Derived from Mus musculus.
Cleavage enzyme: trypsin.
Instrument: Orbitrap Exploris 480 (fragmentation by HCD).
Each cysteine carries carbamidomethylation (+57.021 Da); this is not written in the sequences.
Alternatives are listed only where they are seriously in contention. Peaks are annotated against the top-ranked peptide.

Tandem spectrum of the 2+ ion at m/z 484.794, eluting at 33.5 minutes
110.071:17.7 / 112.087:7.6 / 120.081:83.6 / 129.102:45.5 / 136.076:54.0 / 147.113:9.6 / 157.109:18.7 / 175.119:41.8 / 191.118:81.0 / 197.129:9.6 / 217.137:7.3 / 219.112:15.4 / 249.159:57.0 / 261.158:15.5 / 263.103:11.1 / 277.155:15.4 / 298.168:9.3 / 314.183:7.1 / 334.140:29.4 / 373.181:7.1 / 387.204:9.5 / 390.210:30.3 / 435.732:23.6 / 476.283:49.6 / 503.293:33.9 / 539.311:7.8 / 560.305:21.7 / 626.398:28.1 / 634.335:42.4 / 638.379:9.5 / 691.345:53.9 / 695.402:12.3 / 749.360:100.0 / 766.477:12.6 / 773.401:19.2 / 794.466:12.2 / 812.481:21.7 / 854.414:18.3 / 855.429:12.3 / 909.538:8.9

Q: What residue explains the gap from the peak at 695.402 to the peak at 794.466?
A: The gap comes to 99.064. The residue that fits is valine (V), residue mass 99.068.

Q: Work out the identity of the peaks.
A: 112.087 -> imm. R-NH3, 157.109 -> y1-H2O, 175.119 -> y1, 261.158 -> b4-H2O++, 314.183 -> y3-NH3, 476.283 -> p-NH3++, 539.311 -> b4, 626.398 -> y6, 638.379 -> b5, 695.402 -> b6, 766.477 -> a7, 794.466 -> b7, 812.481 -> y7

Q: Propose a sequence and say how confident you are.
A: RWPVVGVR
Probability correct: 99%
Next best: none close

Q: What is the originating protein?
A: Glycerol-3-phosphate dehydrogenase, mitochondrial (Gpd2, Q64521), residues 518 to 525.